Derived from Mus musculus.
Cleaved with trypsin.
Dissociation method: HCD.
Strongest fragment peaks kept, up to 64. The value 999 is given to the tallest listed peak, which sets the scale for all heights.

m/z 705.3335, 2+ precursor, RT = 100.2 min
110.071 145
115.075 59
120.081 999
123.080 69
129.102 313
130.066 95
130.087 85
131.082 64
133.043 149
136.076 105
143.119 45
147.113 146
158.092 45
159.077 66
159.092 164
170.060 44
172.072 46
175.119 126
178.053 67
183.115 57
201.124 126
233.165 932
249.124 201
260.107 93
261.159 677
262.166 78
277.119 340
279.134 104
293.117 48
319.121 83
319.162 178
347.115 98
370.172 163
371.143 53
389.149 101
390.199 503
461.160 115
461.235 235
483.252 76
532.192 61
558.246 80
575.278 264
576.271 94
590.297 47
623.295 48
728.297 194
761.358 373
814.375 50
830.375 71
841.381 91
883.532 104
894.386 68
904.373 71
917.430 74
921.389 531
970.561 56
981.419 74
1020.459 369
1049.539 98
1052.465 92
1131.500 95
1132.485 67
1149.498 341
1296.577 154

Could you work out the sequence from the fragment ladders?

Taking the precursor at m/z 705.3335 with its charge of 2+, we get a neutral mass of 1408.652 Da.

y series, reading in from the C-terminus, initial value water plus a proton (19.018):
y1 147.113: +128.095 = K
y3 319.162: +172.049 = a mass that would fit D + G
y5 461.235: +142.073 = tentatively A + A
y6 575.278: +114.043 = N
y7 761.358: +186.080 = W
y8 921.389: +160.031 = C(+57.02)
y10 1149.498: +228.109 = a mass that would fit D + L/I, or E + V, or M + P
y11 1296.577: +147.079 = F
MH+ - last y ion: 113.08 = L/I

b-ion ladder, read starting at the N-terminus, from a single proton (1.007):
b2 261.159: +260.152 = a mass that would fit F + L/I
b3 390.199: +129.040 = E
b? 1020.459: +630.260 = an open gap

Across the two ladders, b 390.199 to the complement of y 921.389: 99.08 = V
Across the two ladders, b 1020.459 to the complement of y 461.235: 71.03 = A
Across the two ladders, b 1020.459 to the complement of y 319.162: 71.05 = A

Combined: LFEVC[Carbamidomethyl]WNAA<gap 172.049>K. These steps give only the mass of each gap. Each L may be isoleucine.

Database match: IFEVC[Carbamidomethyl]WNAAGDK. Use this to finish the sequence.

- GD: calculated 172.048, observed 172.049
Its calculated mass is 1408.645 Da, and the precursor gives 1408.652.

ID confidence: 0.90
Interpreted peaks: 120.081 Imm-F; 129.102 y(1)-H2O; 130.087 y(1)-NH3; 133.043 Imm-C(cam); 147.113 y(1); 159.092 Imm-W; 233.165 a(2); 249.124 int FE-CO; 260.107 int VC[Carbamidomethyl]; 261.159 b(2); 277.119 int FE; 279.134 y(6)-H2O++; 319.121 int C[Carbamidomethyl]W-CO; 319.162 y(3); 347.115 int C[Carbamidomethyl]W; 389.149 int EVC[Carbamidomethyl]; 390.199 b(3); 461.160 int C[Carbamidomethyl]WN; 461.235 y(5); 558.246 y(6)-NH3; 575.278 y(6); 761.358 y(7); 921.389 y(8); 1020.459 b(8); 1131.500 b(10)-NH3; 1149.498 y(10); 1296.577 y(11)